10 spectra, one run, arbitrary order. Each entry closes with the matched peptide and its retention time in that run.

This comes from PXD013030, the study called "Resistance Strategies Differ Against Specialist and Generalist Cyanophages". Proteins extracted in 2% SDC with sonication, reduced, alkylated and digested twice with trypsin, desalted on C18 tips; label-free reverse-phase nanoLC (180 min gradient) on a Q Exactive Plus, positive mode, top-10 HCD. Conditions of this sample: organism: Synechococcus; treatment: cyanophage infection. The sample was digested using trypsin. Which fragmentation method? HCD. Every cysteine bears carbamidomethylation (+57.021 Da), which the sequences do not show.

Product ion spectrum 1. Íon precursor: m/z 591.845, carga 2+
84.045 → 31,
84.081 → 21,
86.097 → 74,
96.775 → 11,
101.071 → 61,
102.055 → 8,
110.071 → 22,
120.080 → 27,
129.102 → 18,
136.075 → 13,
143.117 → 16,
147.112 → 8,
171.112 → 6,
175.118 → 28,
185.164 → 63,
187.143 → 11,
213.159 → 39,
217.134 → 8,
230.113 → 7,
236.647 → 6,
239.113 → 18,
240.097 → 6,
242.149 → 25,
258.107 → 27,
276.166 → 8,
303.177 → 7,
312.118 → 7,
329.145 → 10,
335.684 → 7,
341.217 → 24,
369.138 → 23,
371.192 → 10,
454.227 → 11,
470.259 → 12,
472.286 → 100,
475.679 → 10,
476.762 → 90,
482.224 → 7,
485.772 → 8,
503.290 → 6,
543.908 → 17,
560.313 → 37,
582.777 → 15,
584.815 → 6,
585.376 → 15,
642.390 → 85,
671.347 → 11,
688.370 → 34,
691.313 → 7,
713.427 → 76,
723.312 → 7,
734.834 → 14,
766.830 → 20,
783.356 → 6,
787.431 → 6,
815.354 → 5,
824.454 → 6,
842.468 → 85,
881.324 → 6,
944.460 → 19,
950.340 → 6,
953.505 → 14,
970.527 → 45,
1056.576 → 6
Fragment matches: E-H2O immonium = 84.045, L/I immonium = 86.097, Q immonium = 101.071, E immonium = 102.055, GL-CO internal = 143.117, GL internal = 171.112, y1 = 175.118, a2 = 185.164, b2 = 213.159, QE-CO internal = 230.113, QE-H2O internal = 240.097, LQ internal = 242.149, QE internal = 258.107, y2 = 276.166, QEA internal = 329.145, b3 = 341.217, LQE internal = 371.192, b4 = 470.259, y4 = 472.286, y9-H2O++ = 476.762, y9++ = 485.772, y6 = 642.390, y7 = 713.427, y8-H2O = 824.454, y8 = 842.468, y9-NH3 = 953.505, y9 = 970.527
Interpretation: VLQEAGLPVTR
Estimated probability: 99%
tR = 119.6 min

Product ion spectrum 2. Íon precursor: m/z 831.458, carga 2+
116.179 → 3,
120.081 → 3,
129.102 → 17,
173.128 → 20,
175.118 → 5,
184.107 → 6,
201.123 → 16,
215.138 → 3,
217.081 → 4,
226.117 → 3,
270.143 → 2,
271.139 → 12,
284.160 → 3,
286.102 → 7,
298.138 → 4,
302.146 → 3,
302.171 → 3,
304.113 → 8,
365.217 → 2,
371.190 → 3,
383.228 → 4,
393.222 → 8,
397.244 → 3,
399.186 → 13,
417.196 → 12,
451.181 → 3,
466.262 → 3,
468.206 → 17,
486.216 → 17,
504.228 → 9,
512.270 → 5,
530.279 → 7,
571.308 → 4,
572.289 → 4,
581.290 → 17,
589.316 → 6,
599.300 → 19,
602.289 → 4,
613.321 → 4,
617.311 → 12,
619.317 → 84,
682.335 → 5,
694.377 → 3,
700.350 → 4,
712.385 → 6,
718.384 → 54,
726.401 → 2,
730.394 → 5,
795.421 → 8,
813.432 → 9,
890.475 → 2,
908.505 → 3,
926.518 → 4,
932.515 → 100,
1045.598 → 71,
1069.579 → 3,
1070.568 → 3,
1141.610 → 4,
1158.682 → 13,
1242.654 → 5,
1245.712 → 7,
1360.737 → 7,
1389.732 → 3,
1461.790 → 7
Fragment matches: F immonium = 120.081, a2 = 173.128, y1 = 175.118, b2 = 201.123, IT internal = 215.138, TD internal = 217.081, b3-H2O = 284.160, TDS-H2O internal = 286.102, PEA internal = 298.138, b3 = 302.171, TDS internal = 304.113, y3 = 393.222, b4-H2O = 399.186, b4 = 417.196, b5-H2O = 486.216, b5 = 504.228, a6 = 589.316, b6-H2O = 599.300, y5-NH3 = 602.289, b6 = 617.311, y5 = 619.317, b7-H2O = 712.385, y6 = 718.384, b7 = 730.394, b8-H2O = 813.432, b9-H2O = 926.518, y8 = 932.515, y9 = 1045.598, y10 = 1158.682, y11 = 1245.712, y12 = 1360.737, y13 = 1461.790
Interpretation: SITDSLITLVPEAFR
Estimated probability: 99%
tR = 229.8 min

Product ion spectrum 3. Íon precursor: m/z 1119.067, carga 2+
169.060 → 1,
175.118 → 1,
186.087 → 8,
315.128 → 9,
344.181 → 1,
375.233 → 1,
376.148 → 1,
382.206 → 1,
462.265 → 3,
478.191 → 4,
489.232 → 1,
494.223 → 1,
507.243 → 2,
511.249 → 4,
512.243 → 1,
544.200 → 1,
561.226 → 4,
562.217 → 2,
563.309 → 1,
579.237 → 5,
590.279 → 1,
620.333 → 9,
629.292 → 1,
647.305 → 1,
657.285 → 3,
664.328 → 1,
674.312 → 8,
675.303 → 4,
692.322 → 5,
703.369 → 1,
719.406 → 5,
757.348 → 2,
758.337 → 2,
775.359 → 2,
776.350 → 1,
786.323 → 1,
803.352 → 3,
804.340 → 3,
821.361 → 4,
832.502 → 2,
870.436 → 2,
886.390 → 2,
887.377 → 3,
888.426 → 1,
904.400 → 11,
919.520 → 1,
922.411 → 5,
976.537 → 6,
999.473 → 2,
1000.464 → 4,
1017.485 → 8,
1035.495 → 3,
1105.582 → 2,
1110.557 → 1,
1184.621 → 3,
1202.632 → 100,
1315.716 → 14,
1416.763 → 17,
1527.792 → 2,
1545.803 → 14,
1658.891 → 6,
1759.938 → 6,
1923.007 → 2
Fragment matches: b2-NH3 = 169.060, y1 = 175.118, b2 = 186.087, b3 = 315.128, TLE internal = 344.181, y3 = 375.233, y4 = 462.265, b4 = 478.191, EYTL internal = 507.243, b5-H2O = 561.226, b5-NH3 = 562.217, y5 = 563.309, b5 = 579.237, y6 = 620.333, a6 = 664.328, b6-H2O = 674.312, b6 = 692.322, y7 = 719.406, b7-H2O = 803.352, b7-NH3 = 804.340, b7 = 821.361, b8-H2O = 904.400, y9 = 919.520, b8 = 922.411, y10 = 976.537, b9-H2O = 1017.485, b9 = 1035.495, y11 = 1105.582, p-NH3++ = 1110.557, y12-H2O = 1184.621, y12 = 1202.632, y13 = 1315.716, y14 = 1416.763, y15-H2O = 1527.792, y15 = 1545.803, y16 = 1658.891, y17 = 1759.938, y18 = 1923.007
Interpretation: NAEYTLETLPEGSIVGTSSLR
Estimated probability: 99%
tR = 191.7 min

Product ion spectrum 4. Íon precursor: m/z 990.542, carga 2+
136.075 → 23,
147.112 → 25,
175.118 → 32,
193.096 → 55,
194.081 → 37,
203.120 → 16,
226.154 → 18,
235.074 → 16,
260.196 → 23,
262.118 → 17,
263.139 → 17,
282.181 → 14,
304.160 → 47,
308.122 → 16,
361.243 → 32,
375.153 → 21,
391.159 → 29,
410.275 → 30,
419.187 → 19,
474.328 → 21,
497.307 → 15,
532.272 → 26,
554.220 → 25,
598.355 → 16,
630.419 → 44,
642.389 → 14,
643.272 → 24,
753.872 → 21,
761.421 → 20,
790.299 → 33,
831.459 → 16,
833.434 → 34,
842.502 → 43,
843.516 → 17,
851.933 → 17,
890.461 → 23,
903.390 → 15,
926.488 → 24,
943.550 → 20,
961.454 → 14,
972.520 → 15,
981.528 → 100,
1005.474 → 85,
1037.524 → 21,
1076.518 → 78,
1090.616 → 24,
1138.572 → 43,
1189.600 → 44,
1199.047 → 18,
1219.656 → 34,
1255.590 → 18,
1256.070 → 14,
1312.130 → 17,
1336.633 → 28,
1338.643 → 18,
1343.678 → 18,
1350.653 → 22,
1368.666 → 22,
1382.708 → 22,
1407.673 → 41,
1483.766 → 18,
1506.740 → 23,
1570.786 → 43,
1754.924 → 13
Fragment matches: Y immonium = 136.075, y1 = 147.112, b2 = 226.154, y2 = 260.196, PAL internal = 282.181, y3 = 361.243, b4 = 410.275, y4 = 474.328, b5 = 497.307, b6 = 598.355, y6 = 630.419, b14++ = 753.872, b7 = 761.421, y15-H2O++ = 833.434, y8 = 842.502, b16-H2O++ = 851.933, b8 = 890.461, y17++ = 926.488, y9 = 943.550, p-H2O++ = 981.528, b9 = 1037.524, y10 = 1090.616, b10 = 1138.572, y11 = 1219.656, b12 = 1350.653, y12 = 1382.708, b13 = 1407.673, y13 = 1483.766, b14 = 1506.740, y14 = 1570.786, y16 = 1754.924
Interpretation: KPALSTYEFTPDGVLTIK
Estimated probability: 90%
tR = 184.5 min

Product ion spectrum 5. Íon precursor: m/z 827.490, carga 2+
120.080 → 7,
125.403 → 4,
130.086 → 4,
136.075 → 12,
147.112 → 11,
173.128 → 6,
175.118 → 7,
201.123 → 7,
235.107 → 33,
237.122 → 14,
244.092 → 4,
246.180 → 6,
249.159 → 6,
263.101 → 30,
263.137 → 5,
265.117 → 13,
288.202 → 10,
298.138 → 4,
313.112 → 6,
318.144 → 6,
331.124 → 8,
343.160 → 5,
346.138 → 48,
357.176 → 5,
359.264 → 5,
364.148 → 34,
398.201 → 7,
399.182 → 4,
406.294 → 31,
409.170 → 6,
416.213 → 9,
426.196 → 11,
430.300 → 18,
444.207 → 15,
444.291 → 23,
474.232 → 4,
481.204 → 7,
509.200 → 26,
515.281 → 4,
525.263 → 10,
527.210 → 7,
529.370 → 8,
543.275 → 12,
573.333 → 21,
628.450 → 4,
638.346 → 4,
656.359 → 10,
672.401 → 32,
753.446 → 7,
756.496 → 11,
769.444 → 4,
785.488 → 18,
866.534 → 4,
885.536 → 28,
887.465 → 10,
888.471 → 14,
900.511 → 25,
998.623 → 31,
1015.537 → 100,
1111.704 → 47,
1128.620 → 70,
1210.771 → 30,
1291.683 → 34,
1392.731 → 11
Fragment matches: y1-NH3 = 130.086, y1 = 147.112, b3 = 244.092, y2 = 246.180, b4-H2O = 313.112, b4 = 331.124, EQV internal = 357.176, y3 = 359.264, a5 = 416.213, b5-H2O = 426.196, y4 = 430.300, b5 = 444.207, a6 = 515.281, b6-H2O = 525.263, y5 = 529.370, b6 = 543.275, b7-H2O = 638.346, b7 = 656.359, y7 = 756.496, b8 = 769.444, y8 = 885.536, y9 = 998.623, y10 = 1111.704, y11 = 1210.771
Interpretation: GADSLVLLEQVVALVK
Estimated probability: 99%
Probably co-isolated: DFTYIDDIVEGVLR/2 at m/z 827.92, with y1 = 175.118, b2 = 263.101, y2 = 288.202, b3 = 364.148, y4 = 444.291, b4 = 527.210, y5 = 573.333, y6 = 672.401, y7 = 785.488, y8 = 900.511, y9 = 1015.537, y10 = 1128.620, y11 = 1291.683, y12 = 1392.731
tR = 230.5 min

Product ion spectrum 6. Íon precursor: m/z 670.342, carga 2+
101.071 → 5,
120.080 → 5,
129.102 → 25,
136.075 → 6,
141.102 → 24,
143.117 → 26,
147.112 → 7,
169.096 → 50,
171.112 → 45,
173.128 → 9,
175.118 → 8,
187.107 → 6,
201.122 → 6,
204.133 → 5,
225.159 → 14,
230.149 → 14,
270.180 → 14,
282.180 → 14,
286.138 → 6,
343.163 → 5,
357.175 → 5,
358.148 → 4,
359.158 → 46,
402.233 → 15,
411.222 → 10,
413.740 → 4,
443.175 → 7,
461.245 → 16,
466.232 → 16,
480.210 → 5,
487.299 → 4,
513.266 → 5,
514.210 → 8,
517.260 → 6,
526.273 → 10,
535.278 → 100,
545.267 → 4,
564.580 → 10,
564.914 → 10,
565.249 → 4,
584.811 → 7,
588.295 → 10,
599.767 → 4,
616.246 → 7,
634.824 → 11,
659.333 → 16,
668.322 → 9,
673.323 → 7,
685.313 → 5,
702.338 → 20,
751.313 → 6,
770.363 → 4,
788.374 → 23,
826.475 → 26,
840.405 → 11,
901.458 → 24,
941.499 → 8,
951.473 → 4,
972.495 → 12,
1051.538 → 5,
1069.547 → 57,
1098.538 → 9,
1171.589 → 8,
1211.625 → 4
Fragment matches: Q immonium = 101.071, a2 = 141.102, b2 = 169.096, y1 = 175.118, y7++ = 413.740, y4 = 487.299, b5 = 514.210, y11++ = 634.824, y7 = 826.475, y8 = 941.499, y10 = 1171.589
Interpretation: APTEDPEIAQLR
Estimated probability: 99%
tR = 124.9 min

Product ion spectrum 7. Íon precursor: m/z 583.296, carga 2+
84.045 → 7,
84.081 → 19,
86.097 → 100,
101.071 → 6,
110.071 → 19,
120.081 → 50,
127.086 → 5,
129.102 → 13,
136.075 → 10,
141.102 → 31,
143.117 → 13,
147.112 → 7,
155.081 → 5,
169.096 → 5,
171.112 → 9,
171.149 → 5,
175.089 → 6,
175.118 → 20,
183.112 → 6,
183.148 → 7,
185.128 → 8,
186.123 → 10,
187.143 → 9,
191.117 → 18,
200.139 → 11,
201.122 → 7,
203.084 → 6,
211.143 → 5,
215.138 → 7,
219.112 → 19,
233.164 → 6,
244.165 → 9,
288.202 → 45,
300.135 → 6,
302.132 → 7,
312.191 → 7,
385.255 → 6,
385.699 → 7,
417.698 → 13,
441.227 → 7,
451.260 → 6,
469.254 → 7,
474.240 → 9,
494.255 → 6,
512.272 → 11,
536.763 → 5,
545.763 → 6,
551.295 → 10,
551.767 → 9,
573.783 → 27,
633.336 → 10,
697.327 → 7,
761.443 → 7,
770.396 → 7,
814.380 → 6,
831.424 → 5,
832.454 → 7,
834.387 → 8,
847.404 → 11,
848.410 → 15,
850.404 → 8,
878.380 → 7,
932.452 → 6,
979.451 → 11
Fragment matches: L/I immonium = 86.097, H immonium = 110.071, F immonium = 120.081, y1 = 175.118, a2 = 191.117, b2 = 219.112, y2 = 288.202, y6-CH4SO++ = 385.699, y6++ = 417.698, b4 = 469.254, y7++ = 474.240, p-CH4SO++ = 551.295, y5-CH4SO = 633.336, y5 = 697.327, b7-CH4SO = 814.380, y6 = 834.387, b7 = 878.380
Interpretation: AFLHFM[Oxidation]DLR
Estimated probability: 99%
tR = 156.8 min

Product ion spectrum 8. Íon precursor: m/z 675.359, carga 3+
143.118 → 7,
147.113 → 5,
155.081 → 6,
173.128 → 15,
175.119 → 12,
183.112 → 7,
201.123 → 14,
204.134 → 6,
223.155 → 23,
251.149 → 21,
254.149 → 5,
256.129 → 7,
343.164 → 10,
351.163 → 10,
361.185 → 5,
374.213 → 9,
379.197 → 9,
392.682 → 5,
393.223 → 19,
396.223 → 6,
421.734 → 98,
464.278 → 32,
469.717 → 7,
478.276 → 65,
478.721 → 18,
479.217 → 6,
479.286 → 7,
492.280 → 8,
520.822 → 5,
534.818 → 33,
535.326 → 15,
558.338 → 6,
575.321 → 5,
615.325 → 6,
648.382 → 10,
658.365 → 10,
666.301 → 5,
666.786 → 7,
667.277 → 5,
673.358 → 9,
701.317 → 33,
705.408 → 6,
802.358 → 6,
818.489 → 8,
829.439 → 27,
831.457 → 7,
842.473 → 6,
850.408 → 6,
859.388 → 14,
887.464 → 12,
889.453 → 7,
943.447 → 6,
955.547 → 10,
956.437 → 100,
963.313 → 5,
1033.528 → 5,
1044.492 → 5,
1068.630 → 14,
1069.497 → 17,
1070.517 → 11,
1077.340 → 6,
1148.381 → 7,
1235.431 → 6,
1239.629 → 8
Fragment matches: PG internal = 155.081, y1 = 175.119, a2 = 223.155, b2 = 251.149, PGT internal = 256.129, y6++ = 351.163, y7-H2O++ = 392.682, b7++ = 393.223, b8++ = 421.734, y9-H2O++ = 469.717, b4 = 478.276, y9++ = 478.721, b10++ = 534.818, b6 = 648.382, y6 = 701.317, y8 = 859.388, y17++ = 887.464, b9 = 955.547, y9 = 956.437, b10 = 1068.630, y12 = 1239.629
Interpretation: HILNLGHGILPGTPEENGR
Estimated probability: 99%
tR = 146.7 min

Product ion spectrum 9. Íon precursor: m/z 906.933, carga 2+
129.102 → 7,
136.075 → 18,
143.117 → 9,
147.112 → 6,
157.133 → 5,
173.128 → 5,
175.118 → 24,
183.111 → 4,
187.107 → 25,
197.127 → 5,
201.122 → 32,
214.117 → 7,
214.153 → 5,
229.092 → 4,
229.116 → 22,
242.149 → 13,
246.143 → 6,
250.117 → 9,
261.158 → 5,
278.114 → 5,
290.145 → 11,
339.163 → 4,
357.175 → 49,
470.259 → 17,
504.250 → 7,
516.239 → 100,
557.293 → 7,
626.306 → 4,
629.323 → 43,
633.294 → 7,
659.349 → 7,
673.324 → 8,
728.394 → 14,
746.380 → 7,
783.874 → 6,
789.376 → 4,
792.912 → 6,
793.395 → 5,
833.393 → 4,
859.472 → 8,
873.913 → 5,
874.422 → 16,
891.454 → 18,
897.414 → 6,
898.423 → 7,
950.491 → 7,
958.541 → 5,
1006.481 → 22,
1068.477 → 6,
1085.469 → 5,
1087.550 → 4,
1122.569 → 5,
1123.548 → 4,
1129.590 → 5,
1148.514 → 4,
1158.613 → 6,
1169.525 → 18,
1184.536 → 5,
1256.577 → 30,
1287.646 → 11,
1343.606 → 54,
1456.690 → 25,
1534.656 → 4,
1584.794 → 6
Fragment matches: Y immonium = 136.075, y1 = 175.118, a2 = 201.122, LQ-CO internal = 214.153, b2 = 229.116, LQ internal = 242.149, y2 = 290.145, b3-H2O = 339.163, b3 = 357.175, b4 = 470.259, y4 = 516.239, b5 = 557.293, b6-H2O = 626.306, y5 = 629.323, y6 = 728.394, y13-H2O++ = 783.874, b7-H2O = 789.376, y7-NH3 = 874.422, y7 = 891.454, p-NH3++ = 898.423, y8 = 1006.481, b9 = 1085.469, b10 = 1184.536, y10 = 1256.577, y11 = 1343.606, y12 = 1456.690
Interpretation: DLQLSSYDYVLPEDR
Estimated probability: 99%
tR = 191.5 min

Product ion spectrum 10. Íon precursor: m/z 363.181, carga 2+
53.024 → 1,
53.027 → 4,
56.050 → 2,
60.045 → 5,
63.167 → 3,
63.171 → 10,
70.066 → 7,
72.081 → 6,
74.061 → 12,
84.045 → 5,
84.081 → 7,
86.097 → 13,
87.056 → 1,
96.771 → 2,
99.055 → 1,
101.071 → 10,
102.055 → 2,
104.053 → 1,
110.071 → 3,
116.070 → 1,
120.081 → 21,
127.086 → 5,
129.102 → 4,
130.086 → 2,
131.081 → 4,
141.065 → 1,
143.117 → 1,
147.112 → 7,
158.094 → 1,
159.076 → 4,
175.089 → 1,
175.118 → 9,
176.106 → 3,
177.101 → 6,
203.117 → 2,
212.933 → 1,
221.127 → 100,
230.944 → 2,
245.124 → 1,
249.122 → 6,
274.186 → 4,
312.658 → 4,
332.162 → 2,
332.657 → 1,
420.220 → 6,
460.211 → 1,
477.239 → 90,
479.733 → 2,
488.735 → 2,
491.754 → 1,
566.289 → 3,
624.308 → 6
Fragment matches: S immonium = 60.045, a1 = 74.061, F immonium = 120.081, GT-CO internal = 131.081, GT-H2O internal = 141.065, y1-NH3 = 158.094, GT internal = 159.076, y1 = 175.118, a2 = 221.127, y2-NH3 = 245.124, b2 = 249.122, y6++ = 312.658, y4 = 420.220, y5-NH3 = 460.211, y5 = 477.239, y6 = 624.308
Interpretation: TFGGTSR
Estimated probability: 95%
tR = 52.6 min